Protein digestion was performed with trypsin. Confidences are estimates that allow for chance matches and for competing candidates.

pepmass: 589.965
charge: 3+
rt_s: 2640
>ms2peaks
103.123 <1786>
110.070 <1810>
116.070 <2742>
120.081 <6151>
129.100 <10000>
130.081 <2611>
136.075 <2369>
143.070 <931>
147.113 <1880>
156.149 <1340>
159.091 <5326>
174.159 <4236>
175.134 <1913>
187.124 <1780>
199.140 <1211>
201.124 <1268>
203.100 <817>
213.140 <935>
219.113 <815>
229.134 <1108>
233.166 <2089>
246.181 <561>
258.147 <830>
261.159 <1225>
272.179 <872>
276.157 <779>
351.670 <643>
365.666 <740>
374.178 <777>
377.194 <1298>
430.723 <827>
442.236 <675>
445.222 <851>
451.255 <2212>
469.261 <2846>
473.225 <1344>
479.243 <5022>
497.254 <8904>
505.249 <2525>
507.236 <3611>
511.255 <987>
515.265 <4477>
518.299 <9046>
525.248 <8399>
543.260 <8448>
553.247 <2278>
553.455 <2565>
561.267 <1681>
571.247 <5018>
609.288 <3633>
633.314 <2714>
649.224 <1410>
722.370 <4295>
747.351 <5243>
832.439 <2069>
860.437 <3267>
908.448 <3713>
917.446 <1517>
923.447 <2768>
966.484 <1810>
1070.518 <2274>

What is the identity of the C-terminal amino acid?
Lysine [K].

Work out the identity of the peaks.
147.11: y1, 276.16: y2, 203.10: y3²⁺, 609.29: y5, 722.37: y6, 908.45: y7, 377.19: b3, 505.25: b4, 633.31: b5, 747.35: b6, 374.18: b6²⁺, 860.44: b7, 430.72: b7²⁺, 258.15: y2-H2O, 365.67: b6-NH3²⁺, 832.44: a7, 120.08: Imm-F, 136.08: Imm-Y, 159.09: Imm-W

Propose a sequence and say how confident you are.
RGYQQNLWLFGEEK (very high)

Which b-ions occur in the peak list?
b3, b4, b5, b6 and b7.

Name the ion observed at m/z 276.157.
The annotation at m/z 276.157 is y2, which stands for the last 2 residues (EK), charge 1+.